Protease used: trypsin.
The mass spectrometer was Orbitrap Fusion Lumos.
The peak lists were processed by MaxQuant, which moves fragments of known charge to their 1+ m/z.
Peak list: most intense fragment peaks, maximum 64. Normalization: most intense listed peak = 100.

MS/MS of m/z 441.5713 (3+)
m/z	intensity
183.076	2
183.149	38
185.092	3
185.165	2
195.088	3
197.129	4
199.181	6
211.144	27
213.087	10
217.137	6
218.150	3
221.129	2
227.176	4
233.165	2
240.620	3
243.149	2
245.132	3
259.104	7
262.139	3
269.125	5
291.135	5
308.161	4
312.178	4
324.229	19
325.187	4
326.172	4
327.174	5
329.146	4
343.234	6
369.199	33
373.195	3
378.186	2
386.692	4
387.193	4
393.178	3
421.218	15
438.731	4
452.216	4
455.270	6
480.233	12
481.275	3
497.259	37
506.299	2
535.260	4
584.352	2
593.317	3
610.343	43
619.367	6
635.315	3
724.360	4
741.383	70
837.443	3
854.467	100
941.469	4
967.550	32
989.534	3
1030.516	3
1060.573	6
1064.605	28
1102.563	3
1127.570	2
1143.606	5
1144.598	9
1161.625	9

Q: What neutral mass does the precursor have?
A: Evaluating 3 × (m/z − 1.00728) gives 1321.692 Da.

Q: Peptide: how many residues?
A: The peptide is 12 residues long.

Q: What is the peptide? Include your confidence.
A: {"SGNPLLMLQGHR": "confident"}

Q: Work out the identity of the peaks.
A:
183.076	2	?
183.149	38	internal-PL-CO
185.092	3	?
185.165	2	?
195.088	3	internal-GH
197.129	4	?
199.181	6	internal-LL-CO
211.144	27	internal-PL
213.087	10	?
217.137	6	internal-LM-CO
218.150	3	?
221.129	2	?
227.176	4	internal-LL
233.165	2	?
240.620	3	y4-NH3^2
243.149	2	?
245.132	3	internal-LM
259.104	7	b3
262.139	3	?
269.125	5	internal-GNP
291.135	5	?
308.161	4	?
312.178	4	y2
324.229	19	internal-PLL
325.187	4	internal-NPL
326.172	4	?
327.174	5	?
329.146	4	?
343.234	6	?
369.199	33	y3
373.195	3	?
378.186	2	?
386.692	4	?
387.193	4	?
393.178	3	?
421.218	15	?
438.731	4	?
452.216	4	b5-NH3
455.270	6	internal-PLLM
480.233	12	y4-NH3
481.275	3	?
497.259	37	y4
506.299	2	?
535.260	4	?
584.352	2	?
593.317	3	y5-NH3
610.343	43	y5
619.367	6	?
635.315	3	?
724.360	4	y6-NH3
741.383	70	y6
837.443	3	y7-NH3
854.467	100	y7
941.469	4	?
967.550	32	y8
989.534	3	?
1030.516	3	?
1060.573	6	?
1064.605	28	y9
1102.563	3	?
1127.570	2	?
1143.606	5	?
1144.598	9	?
1161.625	9	y10-NH3

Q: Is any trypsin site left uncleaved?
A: Zero missed sites.

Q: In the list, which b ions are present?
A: b3.

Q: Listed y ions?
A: y2, y3, y4, y5, y6, y7, y8 and y9.

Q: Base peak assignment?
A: The ion y7 accounts for m/z 854.467: the last 7 residues (LMLQGHR), charge 1+.